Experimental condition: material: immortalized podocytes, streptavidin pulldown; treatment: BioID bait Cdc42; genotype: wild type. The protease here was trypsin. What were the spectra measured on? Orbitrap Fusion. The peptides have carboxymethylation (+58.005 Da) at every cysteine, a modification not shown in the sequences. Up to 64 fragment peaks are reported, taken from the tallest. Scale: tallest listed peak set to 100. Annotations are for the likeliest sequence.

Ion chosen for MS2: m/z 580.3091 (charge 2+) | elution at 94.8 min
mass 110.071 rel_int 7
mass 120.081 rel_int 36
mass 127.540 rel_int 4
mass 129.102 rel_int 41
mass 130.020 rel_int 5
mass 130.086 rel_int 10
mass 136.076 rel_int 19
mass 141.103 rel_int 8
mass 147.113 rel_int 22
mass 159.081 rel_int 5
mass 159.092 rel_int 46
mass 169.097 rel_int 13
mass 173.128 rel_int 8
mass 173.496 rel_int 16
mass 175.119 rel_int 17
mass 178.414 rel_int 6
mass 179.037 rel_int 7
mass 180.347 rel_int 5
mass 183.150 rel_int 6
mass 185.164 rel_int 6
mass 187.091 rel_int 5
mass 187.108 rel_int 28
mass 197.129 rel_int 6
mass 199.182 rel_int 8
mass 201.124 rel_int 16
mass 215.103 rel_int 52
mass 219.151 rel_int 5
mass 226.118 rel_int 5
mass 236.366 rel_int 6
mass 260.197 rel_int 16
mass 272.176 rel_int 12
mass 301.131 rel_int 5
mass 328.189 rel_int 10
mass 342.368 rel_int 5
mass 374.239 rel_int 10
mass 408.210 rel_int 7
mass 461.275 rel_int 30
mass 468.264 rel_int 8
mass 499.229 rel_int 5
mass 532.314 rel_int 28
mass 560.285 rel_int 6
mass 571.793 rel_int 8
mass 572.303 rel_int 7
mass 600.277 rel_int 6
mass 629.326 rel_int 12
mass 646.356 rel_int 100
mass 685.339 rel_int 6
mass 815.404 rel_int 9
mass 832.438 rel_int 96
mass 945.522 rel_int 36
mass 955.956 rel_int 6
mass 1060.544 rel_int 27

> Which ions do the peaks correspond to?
{"147.113": "y1 +K", "260.197": "y2 +L", "374.239": "y3 +N", "461.275": "y4 +S", "532.314": "y5 +A", "646.356": "y6 +N", "832.438": "y7 +W", "945.522": "y8 +L", "1060.544": "y9 +D", "215.103": "b2 +VD", "328.189": "b3 +L", "129.102": "y1-H2O", "130.086": "y1-NH3", "629.326": "y6-NH3", "815.404": "y7-NH3", "408.210": "y7-NH3++", "187.108": "a2", "571.793": "p-NH3++", "301.131": "internal-WN", "159.092": "Imm-W"}

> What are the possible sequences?
1) VDLWNASNLK	confident

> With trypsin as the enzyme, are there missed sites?
Count: 0.

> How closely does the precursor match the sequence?
Calculated m/z: 580.3089; error: +0.3 ppm.

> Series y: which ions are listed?
y1, y2, y3, y4, y5, y6, y7, y8 and y9.